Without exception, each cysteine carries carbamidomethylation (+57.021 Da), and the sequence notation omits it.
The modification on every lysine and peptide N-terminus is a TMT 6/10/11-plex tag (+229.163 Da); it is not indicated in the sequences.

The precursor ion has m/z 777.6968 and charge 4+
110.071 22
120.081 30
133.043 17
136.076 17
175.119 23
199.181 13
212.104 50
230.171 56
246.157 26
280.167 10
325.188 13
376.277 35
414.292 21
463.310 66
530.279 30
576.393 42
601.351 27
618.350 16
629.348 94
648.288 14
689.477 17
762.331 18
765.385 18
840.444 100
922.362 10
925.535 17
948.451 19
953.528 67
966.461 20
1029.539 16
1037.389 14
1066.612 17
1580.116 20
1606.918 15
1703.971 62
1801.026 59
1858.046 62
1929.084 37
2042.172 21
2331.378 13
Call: EGNVPNIIIAGPPGTGKTTSILCLAR
Estimated probability: 0.90
Modifications: only the fixed ones; Molecular formula: C131[13C]8H237N35[15N]2O40S; Precursor error: +0.1 ppm; Bonds covered: 12 of 25; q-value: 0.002; Protein: Replication factor C subunit 2 (RFC2, P35250); Protein positions: 66-91; Organism: Homo sapiens; Order not fixed by the main ion series: E1-N3, P5-N6, G14-L24
Fragment ions: imm(C(cam)) = 133.043; y1 = 175.119; internal-PN = 212.104; whole tag = 230.171; y2 = 246.157; internal-PNI = 325.188; b3 = 530.279; a4 = 601.351; b4 = 629.348; b6 = 840.444; a7 = 925.535; b7 = 953.528; b8 = 1066.612; y13 = 1606.918; y14 = 1703.971; y15 = 1801.026; y16 = 1858.046; y17 = 1929.084; y18 = 2042.172

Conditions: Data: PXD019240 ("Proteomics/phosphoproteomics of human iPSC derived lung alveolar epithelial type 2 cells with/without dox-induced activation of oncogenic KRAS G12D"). Sample species: Homo sapiens. Sample conditions: strain: iPSC line with NKX2-1 GFP and SFTPC tdTomato reporters; material: iPSC-derived alveolar epithelial type 2 cells; genotype: doxycycline-inducible KRAS G12D in AAVS1; extract: whole proteome; tmt mix: doxycycline vs vehicle. Protease: trypsin. Data acquired on Q Exactive HF-X. The software merged each recognised isotope cluster into one peak at charge 1.